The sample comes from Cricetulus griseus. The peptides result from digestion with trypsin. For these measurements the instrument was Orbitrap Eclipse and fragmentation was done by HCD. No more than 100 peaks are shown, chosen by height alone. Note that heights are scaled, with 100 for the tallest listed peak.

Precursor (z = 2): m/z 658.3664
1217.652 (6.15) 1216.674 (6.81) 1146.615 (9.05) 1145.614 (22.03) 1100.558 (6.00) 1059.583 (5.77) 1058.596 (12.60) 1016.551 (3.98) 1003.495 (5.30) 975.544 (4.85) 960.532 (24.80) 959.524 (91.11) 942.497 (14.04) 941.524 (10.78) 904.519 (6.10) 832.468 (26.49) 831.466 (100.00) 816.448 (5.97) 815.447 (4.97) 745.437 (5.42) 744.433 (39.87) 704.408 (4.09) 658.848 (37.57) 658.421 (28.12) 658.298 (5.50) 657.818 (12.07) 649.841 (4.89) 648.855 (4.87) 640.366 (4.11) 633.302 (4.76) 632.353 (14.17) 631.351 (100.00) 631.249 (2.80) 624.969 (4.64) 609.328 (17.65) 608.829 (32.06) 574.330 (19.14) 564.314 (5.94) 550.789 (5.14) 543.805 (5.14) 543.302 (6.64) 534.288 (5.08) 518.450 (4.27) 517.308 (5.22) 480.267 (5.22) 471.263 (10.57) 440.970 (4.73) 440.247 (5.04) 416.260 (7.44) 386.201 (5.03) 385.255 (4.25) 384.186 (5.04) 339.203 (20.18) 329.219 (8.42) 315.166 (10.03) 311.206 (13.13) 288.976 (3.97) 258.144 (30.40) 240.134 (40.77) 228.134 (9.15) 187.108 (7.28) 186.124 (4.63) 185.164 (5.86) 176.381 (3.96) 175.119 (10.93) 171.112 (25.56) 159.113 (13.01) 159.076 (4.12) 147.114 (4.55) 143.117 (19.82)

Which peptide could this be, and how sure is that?
VASVQSLGGTGALR (99%)

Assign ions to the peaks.
631.351: y7, 831.466: y9, 959.524: y10, 240.134: b3-H2O, 744.433: y8, 608.829: y13^2, 258.144: b3, 832.468: y9 iso1, 171.112: b2, 960.532: y10 iso1, 1145.614: y12, 339.203: b4-H2O, 143.117: a2, 574.330: y6, 609.328: y13^2 iso1, 632.353: y7 iso1, 942.497: y10-NH3, 159.113: internal SV-CO, 1058.596: y11, 175.119: y1, 471.263: y10-H2O^2, 315.166: internal SVQ, 228.134: internal VQ, 1146.615: y12 iso1, 416.260: y4, 187.108: internal SV, 564.314: y12-H2O^2, 745.437: y8 iso1, 480.267: y10^2, 517.308: y5, 386.201: internal ASVQ, 159.076: internal AS

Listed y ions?
y1, y4, y5, y6, y7, y8, y9, y10, y11, y12 and y13.

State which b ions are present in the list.
b2 and b3.

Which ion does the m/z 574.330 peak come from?
The signal at m/z 574.330 is annotated y6: the last 6 residues (GTGALR), charge 1+.

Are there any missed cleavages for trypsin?
There are none.